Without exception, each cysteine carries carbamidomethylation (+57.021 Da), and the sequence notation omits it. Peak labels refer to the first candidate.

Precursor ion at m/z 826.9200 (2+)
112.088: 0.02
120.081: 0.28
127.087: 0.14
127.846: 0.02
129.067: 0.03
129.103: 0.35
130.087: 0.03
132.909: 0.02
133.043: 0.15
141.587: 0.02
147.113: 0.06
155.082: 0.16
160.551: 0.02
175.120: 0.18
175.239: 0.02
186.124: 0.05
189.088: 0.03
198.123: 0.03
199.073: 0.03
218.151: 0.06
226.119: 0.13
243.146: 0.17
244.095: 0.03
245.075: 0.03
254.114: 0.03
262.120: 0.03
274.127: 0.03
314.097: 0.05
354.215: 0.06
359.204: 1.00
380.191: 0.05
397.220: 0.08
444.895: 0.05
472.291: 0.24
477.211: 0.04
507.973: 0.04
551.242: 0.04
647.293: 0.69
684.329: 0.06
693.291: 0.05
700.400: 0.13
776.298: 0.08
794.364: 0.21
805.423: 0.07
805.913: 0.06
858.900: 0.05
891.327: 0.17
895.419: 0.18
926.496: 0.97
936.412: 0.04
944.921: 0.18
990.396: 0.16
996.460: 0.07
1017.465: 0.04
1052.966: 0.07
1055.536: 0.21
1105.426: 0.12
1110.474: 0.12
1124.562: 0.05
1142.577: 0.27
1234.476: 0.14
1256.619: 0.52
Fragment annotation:
| m/z | ion |
|---|---|
| 175.120 | y1 +R |
| 359.204 | y3 +PS |
| 472.291 | y4 +I |
| 700.400 | y6 +EV |
| 926.496 | y8 +PE |
| 1055.536 | y9 +E |
| 1142.577 | y10 +S |
| 1256.619 | y11 +N |
| 155.082 | b2 +GP |
| 226.119 | b3 +A |
| 397.220 | b4 +K[Carbamyl] |
| 1124.562 | y10-18 |
| 380.191 | b4-17 |
| 936.412 | b9-17 |
| 127.087 | a2 |
| 198.123 | a3 |
| 243.146 | int(AK[Carbamyl]) |
| 112.088 | imm(R-17) |
Matches:
- GPAK[Carbamyl]NSEPEEVIPSR - 70%
- [Carbamyl]-GPAKNSEPEEVIPSR - 30%
These differ only in where the modification sits.

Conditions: Organism(s): Homo sapiens. Sample conditions: strain: HEK293T; material: cells; method: Q Exactive, data-dependent MS/MS. The digestion used trypsin. Precursor fragmentation: HCD.